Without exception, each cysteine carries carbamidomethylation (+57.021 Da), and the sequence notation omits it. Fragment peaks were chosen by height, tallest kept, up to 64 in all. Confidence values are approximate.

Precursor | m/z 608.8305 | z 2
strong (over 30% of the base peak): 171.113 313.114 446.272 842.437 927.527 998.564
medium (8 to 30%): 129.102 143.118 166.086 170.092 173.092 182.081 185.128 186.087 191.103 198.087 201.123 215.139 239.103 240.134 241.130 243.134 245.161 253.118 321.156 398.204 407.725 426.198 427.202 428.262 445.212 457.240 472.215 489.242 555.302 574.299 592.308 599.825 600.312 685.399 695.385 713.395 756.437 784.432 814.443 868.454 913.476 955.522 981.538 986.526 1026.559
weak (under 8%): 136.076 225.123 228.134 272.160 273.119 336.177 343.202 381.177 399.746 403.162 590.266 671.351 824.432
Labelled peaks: y2-H2O 173.092 | y2 191.103 | b4 472.215 | b10-H2O 2+ 555.302 | prec-H2O 2+ 599.825 | b5 600.312 | a6 685.399 | b6-H2O 695.385 | b6 713.395 | a7 814.443 | b7-H2O 824.432 | b7 842.437 | a8 927.527 | b8 955.522 | a9 998.564 | b9 1026.559
Top candidate: REGEKIELATA
Certainty: firm
Modifications: none | Mass error: +0.4 ppm | Share of listed intensity explained: 33% | Organism: Caenorhabditis elegans

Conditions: The specimen is from Caenorhabditis elegans. The protease here was chymotrypsin.